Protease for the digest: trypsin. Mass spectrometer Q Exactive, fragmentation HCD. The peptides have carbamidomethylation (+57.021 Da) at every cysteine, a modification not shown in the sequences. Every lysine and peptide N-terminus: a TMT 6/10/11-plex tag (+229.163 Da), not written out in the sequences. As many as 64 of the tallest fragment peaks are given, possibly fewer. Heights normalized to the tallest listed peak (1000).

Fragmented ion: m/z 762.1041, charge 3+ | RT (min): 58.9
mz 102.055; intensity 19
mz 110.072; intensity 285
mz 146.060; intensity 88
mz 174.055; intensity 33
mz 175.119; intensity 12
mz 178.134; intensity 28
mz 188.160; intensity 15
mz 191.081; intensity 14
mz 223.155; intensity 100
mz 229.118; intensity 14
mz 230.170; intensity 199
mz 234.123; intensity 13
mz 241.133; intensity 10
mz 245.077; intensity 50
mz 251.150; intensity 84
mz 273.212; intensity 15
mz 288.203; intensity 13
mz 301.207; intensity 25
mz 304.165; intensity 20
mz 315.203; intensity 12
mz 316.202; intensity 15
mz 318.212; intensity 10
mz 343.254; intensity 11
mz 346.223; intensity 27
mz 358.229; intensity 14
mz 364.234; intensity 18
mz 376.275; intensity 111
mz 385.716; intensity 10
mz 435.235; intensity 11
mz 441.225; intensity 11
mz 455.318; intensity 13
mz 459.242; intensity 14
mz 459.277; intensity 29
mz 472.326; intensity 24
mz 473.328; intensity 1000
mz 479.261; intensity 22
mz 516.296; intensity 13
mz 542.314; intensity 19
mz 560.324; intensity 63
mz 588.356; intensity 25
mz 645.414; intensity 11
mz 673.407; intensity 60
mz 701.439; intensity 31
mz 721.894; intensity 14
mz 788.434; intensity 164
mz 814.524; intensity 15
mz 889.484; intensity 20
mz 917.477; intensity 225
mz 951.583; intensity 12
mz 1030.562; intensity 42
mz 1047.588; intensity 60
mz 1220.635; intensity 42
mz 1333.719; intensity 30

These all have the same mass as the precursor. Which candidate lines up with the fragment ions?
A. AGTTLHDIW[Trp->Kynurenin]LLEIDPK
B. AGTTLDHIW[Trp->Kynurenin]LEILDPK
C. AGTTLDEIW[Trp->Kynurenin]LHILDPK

Result: C, AGTTLDEIW[Trp->Kynurenin]LHILDPK. Matched ions (b and y): 9 for A, 11 for B and 16 for C.

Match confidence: high
Assigned peaks:
mz,ion
376.275,y1
473.328,y2
588.356,y3
701.439,y4
814.524,y5
951.583,y6
301.207,b1
358.229,b2
459.277,b3
560.324,b4
673.407,b5
788.434,b6
917.477,b7
1030.562,b8
1220.635,b9
1333.719,b10
455.318,y2-H2O
542.314,b4-H2O
273.212,a1
645.414,a5
889.484,a7
223.155,int LH-CO
229.118,int LD
245.077,int DE
251.150,int LH
304.165,int IW[Trp->Kynurenin]
364.234,int LHI
441.225,int W[Trp->Kynurenin]LH
479.261,int HILD
102.055,E immonium
110.072,H immonium
230.170,intact tag